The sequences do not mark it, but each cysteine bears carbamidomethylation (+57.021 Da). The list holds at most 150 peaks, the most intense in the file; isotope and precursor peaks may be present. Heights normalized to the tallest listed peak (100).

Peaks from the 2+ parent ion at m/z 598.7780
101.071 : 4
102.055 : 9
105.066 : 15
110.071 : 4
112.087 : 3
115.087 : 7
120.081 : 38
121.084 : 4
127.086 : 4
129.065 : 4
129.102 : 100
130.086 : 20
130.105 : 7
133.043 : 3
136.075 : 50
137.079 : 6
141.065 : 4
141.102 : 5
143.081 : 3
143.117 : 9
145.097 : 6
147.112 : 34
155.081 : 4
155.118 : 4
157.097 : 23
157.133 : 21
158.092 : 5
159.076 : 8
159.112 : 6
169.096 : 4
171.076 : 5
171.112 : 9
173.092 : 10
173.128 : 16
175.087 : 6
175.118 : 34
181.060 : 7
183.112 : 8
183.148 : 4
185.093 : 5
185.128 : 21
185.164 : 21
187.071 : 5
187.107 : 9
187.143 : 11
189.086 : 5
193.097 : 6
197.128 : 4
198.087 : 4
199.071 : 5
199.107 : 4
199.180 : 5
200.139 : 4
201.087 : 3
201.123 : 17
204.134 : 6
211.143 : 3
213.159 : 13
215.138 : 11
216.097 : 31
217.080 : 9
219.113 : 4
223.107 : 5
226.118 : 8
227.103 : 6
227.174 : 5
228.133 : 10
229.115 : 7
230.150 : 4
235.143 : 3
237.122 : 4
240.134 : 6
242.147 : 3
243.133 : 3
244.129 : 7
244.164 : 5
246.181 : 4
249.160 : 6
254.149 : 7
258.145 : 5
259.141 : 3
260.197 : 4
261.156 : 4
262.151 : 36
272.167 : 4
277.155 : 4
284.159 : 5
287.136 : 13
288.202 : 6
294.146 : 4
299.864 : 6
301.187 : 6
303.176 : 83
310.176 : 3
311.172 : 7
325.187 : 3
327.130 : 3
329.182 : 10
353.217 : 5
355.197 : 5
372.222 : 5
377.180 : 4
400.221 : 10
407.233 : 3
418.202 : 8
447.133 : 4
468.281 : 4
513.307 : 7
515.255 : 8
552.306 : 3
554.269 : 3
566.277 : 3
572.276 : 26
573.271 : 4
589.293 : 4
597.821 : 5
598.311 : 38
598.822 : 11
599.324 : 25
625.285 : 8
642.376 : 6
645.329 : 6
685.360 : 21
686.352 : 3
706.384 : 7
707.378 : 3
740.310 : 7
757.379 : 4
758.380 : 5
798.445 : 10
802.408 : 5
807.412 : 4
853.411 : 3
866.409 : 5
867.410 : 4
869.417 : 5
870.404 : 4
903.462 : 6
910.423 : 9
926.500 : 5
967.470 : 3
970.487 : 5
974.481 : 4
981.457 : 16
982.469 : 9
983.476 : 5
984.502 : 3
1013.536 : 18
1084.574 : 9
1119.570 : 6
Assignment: SQAGLDFTDSR [0.98]
Modified residues: none; Chemical formula: C49H77N15O20; Mass error: -4.6 ppm; Explained intensity: 20%; Bond coverage: 8 of 10; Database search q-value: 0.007; Order not shown by the fragments: S1-Q2, F7-T8
Explained peaks:
  101.071 immonium Q
  112.087 immonium R-NH3
  120.081 immonium F
  121.084 immonium F iso1
  158.092 y1-NH3+
  175.118 y1+
  198.087 b2-H2O+
  199.071 b2-NH3+
  216.097 b2+
  242.147 AGL internal
  259.141 a3+
  262.151 y2+
  287.136 b3+
  327.130 b4-NH3+
  377.180 y3+
  418.202 y7-H2O++
  572.276 b6+
  625.285 y5+
  740.310 y6+
  853.411 y7+
  910.423 y8+
  981.457 y9+
  982.469 y9+ iso1
  983.476 y9+ iso2

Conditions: Conditions of this sample: organism: Homo sapiens; material: dental calculus; extract: EDTA demineralization, FASP tryptic digest. Digestion was done with trypsin. Tandem mass spectra were obtained on Q Exactive HF.